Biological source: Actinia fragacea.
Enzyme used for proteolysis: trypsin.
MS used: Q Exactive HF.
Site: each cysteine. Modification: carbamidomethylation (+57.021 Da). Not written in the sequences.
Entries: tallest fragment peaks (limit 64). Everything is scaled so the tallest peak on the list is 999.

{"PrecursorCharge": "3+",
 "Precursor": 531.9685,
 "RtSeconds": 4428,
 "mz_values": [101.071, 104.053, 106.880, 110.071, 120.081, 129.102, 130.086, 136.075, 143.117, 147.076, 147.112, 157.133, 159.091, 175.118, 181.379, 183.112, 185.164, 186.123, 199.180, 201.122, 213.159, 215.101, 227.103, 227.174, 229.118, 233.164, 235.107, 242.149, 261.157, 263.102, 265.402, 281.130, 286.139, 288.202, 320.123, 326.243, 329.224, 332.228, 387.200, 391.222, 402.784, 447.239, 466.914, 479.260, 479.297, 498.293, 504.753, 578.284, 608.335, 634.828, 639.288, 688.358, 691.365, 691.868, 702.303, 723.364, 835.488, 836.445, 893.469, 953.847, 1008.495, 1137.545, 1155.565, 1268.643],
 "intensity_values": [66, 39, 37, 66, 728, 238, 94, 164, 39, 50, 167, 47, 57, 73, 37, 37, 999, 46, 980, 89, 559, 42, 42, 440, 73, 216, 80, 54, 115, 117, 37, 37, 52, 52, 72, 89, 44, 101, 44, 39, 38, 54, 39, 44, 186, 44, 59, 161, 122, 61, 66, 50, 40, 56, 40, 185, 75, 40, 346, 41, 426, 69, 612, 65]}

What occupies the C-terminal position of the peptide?
Lysine, K.

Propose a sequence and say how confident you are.
VLLIFDGLDEFGKK (prob. 99%)

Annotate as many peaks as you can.
m/z 120.08: imm. F
m/z 129.10: y1-H2O
m/z 130.09: y1-NH3
m/z 147.11: y1
m/z 185.16: a2
m/z 186.12: int(GK)
m/z 199.18: int(LL-CO)
m/z 201.12: int(LD-CO)
m/z 213.16: b2
m/z 227.17: int(LL)
m/z 229.12: int(LD)
m/z 233.16: int(IF-CO)
m/z 235.11: int(FD-CO)
m/z 261.16: int(IF)
m/z 263.10: int(FD)
m/z 286.14: int(DGL)
m/z 320.12: int(FDG)
m/z 326.24: b3
m/z 332.23: y3
m/z 447.24: y8++
m/z 479.30: y4
m/z 504.75: y9++
m/z 578.28: y10++
m/z 608.34: y5
m/z 634.83: y11++
m/z 691.37: y12++
m/z 691.87: y12++ iso1
m/z 723.36: y6
m/z 836.45: y7
m/z 893.47: y8
m/z 1008.50: y9
m/z 1137.55: y10-H2O
m/z 1155.57: y10
m/z 1268.64: y11

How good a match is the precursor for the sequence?
Theoretical m/z 531.9677; mass error +1.4 ppm.